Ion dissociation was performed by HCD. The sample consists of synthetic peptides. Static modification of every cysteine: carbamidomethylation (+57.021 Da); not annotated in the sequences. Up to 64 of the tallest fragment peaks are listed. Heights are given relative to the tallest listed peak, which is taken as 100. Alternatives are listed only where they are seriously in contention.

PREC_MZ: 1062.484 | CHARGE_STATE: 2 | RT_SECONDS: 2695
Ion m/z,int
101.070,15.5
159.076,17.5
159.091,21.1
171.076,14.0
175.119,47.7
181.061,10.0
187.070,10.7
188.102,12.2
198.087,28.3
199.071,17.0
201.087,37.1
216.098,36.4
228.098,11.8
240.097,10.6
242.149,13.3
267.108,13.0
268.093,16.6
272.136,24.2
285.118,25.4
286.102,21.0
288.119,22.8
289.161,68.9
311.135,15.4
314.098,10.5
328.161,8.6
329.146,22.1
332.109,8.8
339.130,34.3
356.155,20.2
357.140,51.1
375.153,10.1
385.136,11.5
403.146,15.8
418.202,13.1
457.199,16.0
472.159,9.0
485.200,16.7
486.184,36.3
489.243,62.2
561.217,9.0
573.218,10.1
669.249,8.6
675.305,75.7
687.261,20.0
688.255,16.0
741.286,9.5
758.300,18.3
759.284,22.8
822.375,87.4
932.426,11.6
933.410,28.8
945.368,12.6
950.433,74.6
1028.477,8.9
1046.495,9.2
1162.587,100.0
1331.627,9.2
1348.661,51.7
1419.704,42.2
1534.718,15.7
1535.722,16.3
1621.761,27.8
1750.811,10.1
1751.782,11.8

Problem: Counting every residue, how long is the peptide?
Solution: It contains 19 residues.

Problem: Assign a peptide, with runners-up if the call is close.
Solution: QSSAESDAWVLQFGEAENR (very strong)

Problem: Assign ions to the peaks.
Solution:
175.12  y1
289.16  y2
418.20  y3
489.24  y4
675.31  y6
822.38  y7
950.43  y8
1162.59  y10
1348.66  y11
1419.70  y12
1534.72  y13
1621.76  y14
1750.81  y15
216.10  b2
272.14  y2-NH3
932.43  y8-H2O
933.41  y8-NH3
1046.50  y9-NH3
1331.63  y11-NH3
198.09  b2-H2O
199.07  b2-NH3
285.12  b3-H2O
286.10  b3-NH3
356.16  b4-H2O
357.14  b4-NH3
485.20  b5-H2O
486.18  b5-NH3
573.22  b6-NH3
687.26  b7-H2O
758.30  b8-H2O
759.28  b8-NH3
945.37  b9-NH3
101.07  a1
188.10  a2
159.08  SA internal
187.07  DA internal
201.09  AE internal
242.15  LQ internal
288.12  SAE internal
314.10  ESD-H2O internal
332.11  ESD internal
375.15  SSAE internal
403.15  AESD internal
159.09  imm W
1535.72  y13 M+1

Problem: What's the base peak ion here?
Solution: m/z 1162.587 is due to y10, that is, the last 10 residues (VLQFGEAENR), charge 1+.

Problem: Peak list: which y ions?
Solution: y1, y2, y3, y4, y6, y7, y8, y10, y11, y12, y13, y14 and y15.

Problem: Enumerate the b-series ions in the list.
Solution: b2.